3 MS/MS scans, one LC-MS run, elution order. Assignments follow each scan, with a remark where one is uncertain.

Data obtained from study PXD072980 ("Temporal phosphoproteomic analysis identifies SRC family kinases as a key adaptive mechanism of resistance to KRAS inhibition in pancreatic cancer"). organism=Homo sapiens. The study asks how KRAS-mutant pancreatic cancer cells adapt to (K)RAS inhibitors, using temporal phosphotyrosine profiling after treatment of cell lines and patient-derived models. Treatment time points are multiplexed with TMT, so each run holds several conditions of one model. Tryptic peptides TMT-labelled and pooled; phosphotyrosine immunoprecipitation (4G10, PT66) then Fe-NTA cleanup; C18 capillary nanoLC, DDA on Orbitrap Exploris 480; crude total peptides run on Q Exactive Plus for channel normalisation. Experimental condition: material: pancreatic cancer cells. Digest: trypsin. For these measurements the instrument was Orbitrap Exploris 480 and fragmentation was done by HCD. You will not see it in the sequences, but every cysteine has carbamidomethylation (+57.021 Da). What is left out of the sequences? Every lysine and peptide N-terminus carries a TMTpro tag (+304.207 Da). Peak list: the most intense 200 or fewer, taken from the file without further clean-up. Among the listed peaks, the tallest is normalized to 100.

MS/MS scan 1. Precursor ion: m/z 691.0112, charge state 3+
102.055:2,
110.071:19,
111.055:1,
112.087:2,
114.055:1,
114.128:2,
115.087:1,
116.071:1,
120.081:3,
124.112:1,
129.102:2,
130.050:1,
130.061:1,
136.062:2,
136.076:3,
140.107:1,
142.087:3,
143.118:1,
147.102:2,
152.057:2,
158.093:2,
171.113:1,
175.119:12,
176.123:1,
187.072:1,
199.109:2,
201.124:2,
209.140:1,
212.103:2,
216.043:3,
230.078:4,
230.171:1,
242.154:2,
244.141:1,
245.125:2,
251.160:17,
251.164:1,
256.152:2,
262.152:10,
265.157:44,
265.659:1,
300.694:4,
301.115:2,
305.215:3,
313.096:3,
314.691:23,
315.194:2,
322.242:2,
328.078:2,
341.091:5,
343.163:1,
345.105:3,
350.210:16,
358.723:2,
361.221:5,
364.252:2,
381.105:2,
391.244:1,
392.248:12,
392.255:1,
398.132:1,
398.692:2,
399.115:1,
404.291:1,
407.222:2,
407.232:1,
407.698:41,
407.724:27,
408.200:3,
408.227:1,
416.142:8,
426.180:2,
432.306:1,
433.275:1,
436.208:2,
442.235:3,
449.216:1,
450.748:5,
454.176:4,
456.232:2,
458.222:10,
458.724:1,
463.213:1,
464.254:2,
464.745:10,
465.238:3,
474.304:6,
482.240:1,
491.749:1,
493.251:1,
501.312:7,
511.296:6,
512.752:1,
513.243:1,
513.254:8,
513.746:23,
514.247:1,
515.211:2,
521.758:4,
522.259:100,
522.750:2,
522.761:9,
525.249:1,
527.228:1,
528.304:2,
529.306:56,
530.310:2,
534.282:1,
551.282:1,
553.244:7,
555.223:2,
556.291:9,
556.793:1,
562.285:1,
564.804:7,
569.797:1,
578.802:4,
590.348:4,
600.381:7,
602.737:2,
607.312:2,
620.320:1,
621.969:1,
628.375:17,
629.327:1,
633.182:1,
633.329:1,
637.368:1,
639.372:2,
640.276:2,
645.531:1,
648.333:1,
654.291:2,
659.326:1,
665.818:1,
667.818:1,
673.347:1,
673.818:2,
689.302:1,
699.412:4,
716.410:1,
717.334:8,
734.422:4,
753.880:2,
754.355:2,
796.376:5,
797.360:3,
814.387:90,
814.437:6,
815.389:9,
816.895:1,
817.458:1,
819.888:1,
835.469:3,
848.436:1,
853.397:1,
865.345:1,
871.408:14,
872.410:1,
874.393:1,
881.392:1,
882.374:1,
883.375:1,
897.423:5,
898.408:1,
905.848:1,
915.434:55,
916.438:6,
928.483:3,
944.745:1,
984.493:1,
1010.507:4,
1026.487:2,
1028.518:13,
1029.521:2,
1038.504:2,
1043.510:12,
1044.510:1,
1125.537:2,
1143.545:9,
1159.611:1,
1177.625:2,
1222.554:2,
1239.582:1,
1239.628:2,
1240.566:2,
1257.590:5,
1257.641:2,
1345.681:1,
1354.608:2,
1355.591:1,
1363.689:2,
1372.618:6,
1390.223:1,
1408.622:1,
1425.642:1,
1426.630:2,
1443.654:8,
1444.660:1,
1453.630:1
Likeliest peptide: SSS(ph)GLQVLNVHFGGER (low, 55%) or SS(ph)SGLQVLNVHFGGER (very low, 30%) or other (very low, 15%)
Organism: Homo sapiens; Neutral mass: 2070.012 Da
Ion assignments (top candidate):
* 102.055 = Imm-E
* 110.071 = Imm-H
* 112.087 = Imm-R-NH3
* 120.081 = Imm-F
* 158.093 = y1-NH3
* 175.119 = y1
* 176.123 = y1+i
* 364.252 = a1
* 392.248 = b1
* 449.216 = y8-H2O²⁺
* 458.222 = y8²⁺
* 458.724 = y8²⁺+i
* 753.880 = b11²⁺
* 897.423 = y8-H2O
* 898.408 = y8-NH3
* 915.434 = y8
* 916.438 = y8+i
* 1010.507 = y9-H2O
* 1026.487 = b7-NH3
* 1028.518 = y9
* 1029.521 = y9+i
* 1043.510 = b7
* 1044.510 = b7+i

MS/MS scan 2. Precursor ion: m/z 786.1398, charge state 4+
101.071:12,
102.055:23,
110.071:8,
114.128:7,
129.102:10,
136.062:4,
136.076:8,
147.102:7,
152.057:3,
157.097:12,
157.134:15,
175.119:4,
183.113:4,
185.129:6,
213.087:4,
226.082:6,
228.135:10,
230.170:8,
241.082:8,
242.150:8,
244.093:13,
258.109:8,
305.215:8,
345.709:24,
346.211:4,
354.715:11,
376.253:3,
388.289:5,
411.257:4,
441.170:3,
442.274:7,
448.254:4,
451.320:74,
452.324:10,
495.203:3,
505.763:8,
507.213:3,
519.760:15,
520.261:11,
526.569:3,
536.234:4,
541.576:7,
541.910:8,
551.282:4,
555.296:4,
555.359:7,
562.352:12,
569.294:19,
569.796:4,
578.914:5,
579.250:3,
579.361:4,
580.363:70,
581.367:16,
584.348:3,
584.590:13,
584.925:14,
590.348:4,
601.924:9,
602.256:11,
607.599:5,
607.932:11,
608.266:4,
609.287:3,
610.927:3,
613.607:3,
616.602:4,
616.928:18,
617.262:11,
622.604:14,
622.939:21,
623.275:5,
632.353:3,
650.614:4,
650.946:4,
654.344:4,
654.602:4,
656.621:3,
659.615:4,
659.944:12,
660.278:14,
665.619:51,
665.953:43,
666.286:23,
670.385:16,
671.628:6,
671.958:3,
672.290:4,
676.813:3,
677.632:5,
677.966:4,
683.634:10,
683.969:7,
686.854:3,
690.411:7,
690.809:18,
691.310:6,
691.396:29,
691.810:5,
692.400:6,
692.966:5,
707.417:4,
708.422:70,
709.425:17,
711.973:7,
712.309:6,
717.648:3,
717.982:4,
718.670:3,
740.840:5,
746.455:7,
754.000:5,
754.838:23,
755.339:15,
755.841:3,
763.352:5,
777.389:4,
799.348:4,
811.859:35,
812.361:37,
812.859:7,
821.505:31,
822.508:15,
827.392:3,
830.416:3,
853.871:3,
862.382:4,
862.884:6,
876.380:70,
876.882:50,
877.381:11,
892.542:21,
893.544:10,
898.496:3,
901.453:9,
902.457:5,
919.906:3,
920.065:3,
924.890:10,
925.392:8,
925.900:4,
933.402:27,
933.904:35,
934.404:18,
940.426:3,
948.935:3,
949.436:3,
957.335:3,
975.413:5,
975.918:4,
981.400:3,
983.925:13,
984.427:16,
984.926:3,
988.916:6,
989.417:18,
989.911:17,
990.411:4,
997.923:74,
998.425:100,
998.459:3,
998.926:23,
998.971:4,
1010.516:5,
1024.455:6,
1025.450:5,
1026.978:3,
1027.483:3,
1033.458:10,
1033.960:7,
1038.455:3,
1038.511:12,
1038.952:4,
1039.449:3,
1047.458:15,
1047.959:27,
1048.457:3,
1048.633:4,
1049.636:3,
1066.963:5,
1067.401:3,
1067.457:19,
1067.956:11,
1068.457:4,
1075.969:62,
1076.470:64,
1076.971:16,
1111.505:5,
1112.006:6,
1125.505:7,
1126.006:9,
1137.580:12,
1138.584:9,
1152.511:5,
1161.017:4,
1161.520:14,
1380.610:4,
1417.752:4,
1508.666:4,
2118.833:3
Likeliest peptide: HIDCAHVY(ph)QNENEVGVAIQEK (very high, 99%)
Cleavages seen: 20 of 20; Organism: Homo sapiens; Neutral mass: 3140.530 Da
Ion assignments:
* 101.071 = Imm-Q
* 102.055 = Imm-E
* 110.071 = Imm-H
* 129.102 = int. VG-CO
* 136.076 = Imm-Y
* 157.097 = int. VG
* 157.134 = int. AI-CO
* 185.129 = int. AI
* 226.082 = int. NE-H2O
* 228.135 = int. GVA
* 242.150 = int. IQ
* 244.093 = int. NE
* 258.109 = int. QE
* 305.215 = intact tag
* 345.709 = y3-H2O²⁺
* 346.211 = y3-H2O²⁺+i
* 354.715 = y3²⁺
* 411.257 = y4²⁺
* 442.274 = b1
* 451.320 = y1
* 452.324 = y1+i
* 519.760 = b6²⁺
* 520.261 = b6²⁺+i
* 541.576 = b10³⁺
* 541.910 = b10³⁺+i
* 555.359 = b2
* 562.352 = y2-H2O
* 569.294 = b7²⁺
* 569.796 = b7²⁺+i
* 580.363 = y2
* 581.367 = y2+i
* 584.590 = b11³⁺
* 584.925 = b11³⁺+i
* 622.604 = b12³⁺
* 622.939 = b12³⁺+i
* 623.275 = b12³⁺+2i
* 665.619 = b13³⁺
* 665.953 = b13³⁺+i
* 666.286 = b13³⁺+2i
* 670.385 = b3
* 690.411 = y3-H2O
* 690.809 = b8²⁺
* 691.310 = b8²⁺+i
* 691.396 = y3-NH3
* 691.810 = b8²⁺+2i
* 692.400 = y3-NH3+i
* 708.422 = y3
* 709.425 = y3+i
* 717.648 = b15³⁺
* 717.982 = b15³⁺+i
* 754.838 = b9²⁺
* 755.339 = b9²⁺+i
* 755.841 = b9²⁺+2i
* 811.859 = b10²⁺
* 812.361 = b10²⁺+i
* 812.859 = b10²⁺+2i
* 821.505 = y4
* 822.508 = y4+i
* 830.416 = b4
* 876.380 = b11²⁺
* 876.882 = b11²⁺+i
* 877.381 = b11²⁺+2i
* 892.542 = y5
* 893.544 = y5+i
* 901.453 = b5
* 902.457 = b5+i
* 924.890 = b12-NH3²⁺
* 925.392 = b12-NH3²⁺+i
* 925.900 = b12-NH3²⁺+2i
* 933.402 = b12²⁺
* 933.904 = b12²⁺+i
* 934.404 = b12²⁺+2i
* 988.916 = b13-H2O²⁺
* 989.417 = b13-NH3²⁺
* 989.911 = b13-NH3²⁺+i
* 990.411 = b13-NH3²⁺+2i
* 997.923 = b13²⁺
* 998.425 = b13²⁺+i
* 998.926 = b13²⁺+2i
* 1010.516 = a6
* 1038.455 = b14-H2O²⁺
* 1038.511 = b6
* 1038.952 = b14-H2O²⁺+i
* 1039.449 = b14-H2O²⁺+2i
* 1047.458 = b14²⁺
* 1047.959 = b14²⁺+i
* 1048.457 = b14²⁺+2i
* 1048.633 = y7
* 1049.636 = y7+i
* 1066.963 = b15-H2O²⁺
* 1067.457 = b15-NH3²⁺
* 1067.956 = b15-NH3²⁺+i
* 1068.457 = b15-NH3²⁺+2i
* 1075.969 = b15²⁺
* 1076.470 = b15²⁺+i
* 1076.971 = b15²⁺+2i
* 1125.505 = b16²⁺
* 1126.006 = b16²⁺+i
* 1137.580 = b7
* 1138.584 = b7+i
* 1152.511 = b17-NH3²⁺
* 1161.017 = b17²⁺
* 1380.610 = b8
* 1508.666 = b9

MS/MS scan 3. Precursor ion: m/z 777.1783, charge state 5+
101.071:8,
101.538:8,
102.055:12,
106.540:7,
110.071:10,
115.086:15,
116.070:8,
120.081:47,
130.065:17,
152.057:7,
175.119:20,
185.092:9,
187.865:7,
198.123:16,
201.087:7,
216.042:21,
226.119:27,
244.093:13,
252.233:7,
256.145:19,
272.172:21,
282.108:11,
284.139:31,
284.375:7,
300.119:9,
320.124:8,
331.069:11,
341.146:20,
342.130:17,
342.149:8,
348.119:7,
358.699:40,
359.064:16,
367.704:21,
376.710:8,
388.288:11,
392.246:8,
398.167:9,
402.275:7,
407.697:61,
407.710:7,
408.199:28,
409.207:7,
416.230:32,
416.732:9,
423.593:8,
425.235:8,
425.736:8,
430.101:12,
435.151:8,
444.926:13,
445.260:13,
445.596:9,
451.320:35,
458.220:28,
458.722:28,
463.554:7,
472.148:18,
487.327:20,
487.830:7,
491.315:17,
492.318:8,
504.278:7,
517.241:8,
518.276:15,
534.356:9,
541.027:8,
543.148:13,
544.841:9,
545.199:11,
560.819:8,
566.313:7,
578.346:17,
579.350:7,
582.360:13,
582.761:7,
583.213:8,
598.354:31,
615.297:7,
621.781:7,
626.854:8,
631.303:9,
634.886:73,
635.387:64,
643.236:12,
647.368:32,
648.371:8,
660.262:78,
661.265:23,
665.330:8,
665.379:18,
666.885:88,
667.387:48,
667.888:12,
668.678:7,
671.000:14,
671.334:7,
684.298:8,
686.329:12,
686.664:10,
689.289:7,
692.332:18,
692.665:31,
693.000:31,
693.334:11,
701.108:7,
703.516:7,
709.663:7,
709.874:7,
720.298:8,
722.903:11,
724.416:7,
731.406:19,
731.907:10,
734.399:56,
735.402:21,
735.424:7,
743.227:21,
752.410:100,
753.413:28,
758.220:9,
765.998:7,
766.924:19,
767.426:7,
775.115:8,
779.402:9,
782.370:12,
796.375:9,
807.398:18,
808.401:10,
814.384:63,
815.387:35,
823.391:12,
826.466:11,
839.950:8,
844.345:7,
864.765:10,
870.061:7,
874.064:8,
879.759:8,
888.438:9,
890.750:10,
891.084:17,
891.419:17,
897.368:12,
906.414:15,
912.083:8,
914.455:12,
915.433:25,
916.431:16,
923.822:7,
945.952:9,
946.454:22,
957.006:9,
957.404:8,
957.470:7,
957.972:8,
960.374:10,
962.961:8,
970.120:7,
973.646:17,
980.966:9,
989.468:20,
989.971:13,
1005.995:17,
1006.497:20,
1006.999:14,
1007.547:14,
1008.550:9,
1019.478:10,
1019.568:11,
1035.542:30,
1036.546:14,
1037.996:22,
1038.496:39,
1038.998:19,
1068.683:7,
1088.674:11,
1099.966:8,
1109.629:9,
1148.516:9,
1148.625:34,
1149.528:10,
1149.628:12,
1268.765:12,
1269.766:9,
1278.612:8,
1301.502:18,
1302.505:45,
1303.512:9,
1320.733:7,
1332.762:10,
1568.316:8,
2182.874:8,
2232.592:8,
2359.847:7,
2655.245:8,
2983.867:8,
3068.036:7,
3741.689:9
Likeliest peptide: SVSSSPWLPQDGFDPSDY(ph)AEPM(ox)DAVVKPR (very high, 99%)
Cleavages seen: 19 of 28; Organism: Homo sapiens; Neutral mass: 3880.855 Da
Ion assignments:
* 101.071 = Imm-Q
* 102.055 = Imm-E
* 120.081 = Imm-F
* 175.119 = y1
* 216.042 = Imm-Y(ph)
* 272.172 = y2
* 282.108 = int. DPS-H2O
* 300.119 = int. DPS
* 320.124 = int. DGF
* 341.146 = int. PQD
* 342.149 = int. PQD+i
* 392.246 = b1
* 398.167 = int. PQDG
* 402.275 = y4²⁺
* 430.101 = int. DY(ph)A
* 435.151 = int. DGFD
* 444.926 = y9³⁺
* 445.260 = y9³⁺+i
* 445.596 = y9³⁺+2i
* 487.327 = y6²⁺
* 487.830 = y6²⁺+i
* 491.315 = b2
* 492.318 = b2+i
* 543.148 = int. PSDY(ph)
* 544.841 = y7²⁺
* 578.346 = b3
* 579.350 = b3+i
* 634.886 = y9-CH4SO²⁺
* 635.387 = y9-CH4SO²⁺+i
* 647.368 = b4-H2O
* 648.371 = b4-H2O+i
* 660.262 = int. PQDGFD
* 661.265 = int. PQDGFD+i
* 665.379 = b4
* 666.885 = y9²⁺
* 667.387 = y9²⁺+i
* 667.888 = y9²⁺+2i
* 692.332 = y15³⁺
* 692.665 = y15³⁺+i
* 693.000 = y15³⁺+2i
* 693.334 = y15³⁺+3i
* 724.416 = a5
* 731.406 = y10²⁺
* 731.907 = y10²⁺+i
* 734.399 = b5-H2O
* 735.402 = b5-H2O+i
* 743.227 = int. PSDY(ph)AE
* 752.410 = b5
* 753.413 = b5+i
* 766.924 = y11²⁺
* 767.426 = y11²⁺+i
* 888.438 = y12²⁺
* 912.083 = y21³⁺
* 945.952 = y13²⁺
* 957.470 = y14-CH4SO²⁺
* 957.972 = y14-CH4SO²⁺+i
* 973.646 = y6
* 989.468 = y14²⁺
* 989.971 = y14²⁺+i
* 1005.995 = y15-CH4SO²⁺
* 1006.497 = y15-CH4SO²⁺+i
* 1006.999 = y15-CH4SO²⁺+2i
* 1007.547 = a7
* 1008.550 = a7+i
* 1035.542 = b7
* 1036.546 = b7+i
* 1037.996 = y15²⁺
* 1038.496 = y15²⁺+i
* 1038.998 = y15²⁺+2i
* 1088.674 = y7
* 1148.625 = b8
* 1149.628 = b8+i
* 1268.765 = y9-CH4SO
* 1269.766 = y9-CH4SO+i
* 1332.762 = y9